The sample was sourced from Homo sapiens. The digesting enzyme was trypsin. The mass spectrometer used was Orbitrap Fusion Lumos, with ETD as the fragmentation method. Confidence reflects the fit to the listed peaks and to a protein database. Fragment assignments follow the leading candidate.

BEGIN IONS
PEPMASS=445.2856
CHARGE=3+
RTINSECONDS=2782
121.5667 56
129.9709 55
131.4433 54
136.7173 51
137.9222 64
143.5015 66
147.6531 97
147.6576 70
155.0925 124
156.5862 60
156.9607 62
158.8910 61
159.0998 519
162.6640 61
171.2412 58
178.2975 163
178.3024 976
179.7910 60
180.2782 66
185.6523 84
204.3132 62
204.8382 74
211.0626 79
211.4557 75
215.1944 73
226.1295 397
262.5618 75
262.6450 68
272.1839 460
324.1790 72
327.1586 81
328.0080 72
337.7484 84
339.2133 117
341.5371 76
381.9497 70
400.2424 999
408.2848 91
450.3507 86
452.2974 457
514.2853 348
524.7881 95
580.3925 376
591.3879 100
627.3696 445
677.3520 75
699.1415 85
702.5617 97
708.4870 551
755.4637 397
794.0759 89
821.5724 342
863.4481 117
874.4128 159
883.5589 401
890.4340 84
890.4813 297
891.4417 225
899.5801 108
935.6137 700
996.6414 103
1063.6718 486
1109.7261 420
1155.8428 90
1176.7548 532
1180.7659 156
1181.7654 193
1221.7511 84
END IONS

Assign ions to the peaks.
c1+ (155.0925) | z1+ (159.0998) | c2+ (226.1295) | z2+ (272.1839) | c3+ (339.2133) | z3+ (400.2424) | c4+ (452.2974) | z4+ (514.2853) | c5+ (580.3925) | z5+ (627.3696) | c6+ (708.4870) | z6+ (755.4637) | c7+ (821.5724) | z7+ (883.5589) | y7+ (899.5801) | c8+ (935.6137) | z8+ (996.6414) | c9+ (1063.6718) | z9+ (1109.7261) | c10+ (1176.7548) | z10+ (1180.7659) | z10+H+ (1181.7654)

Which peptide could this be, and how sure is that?
HALIKKLNQLR [0.99]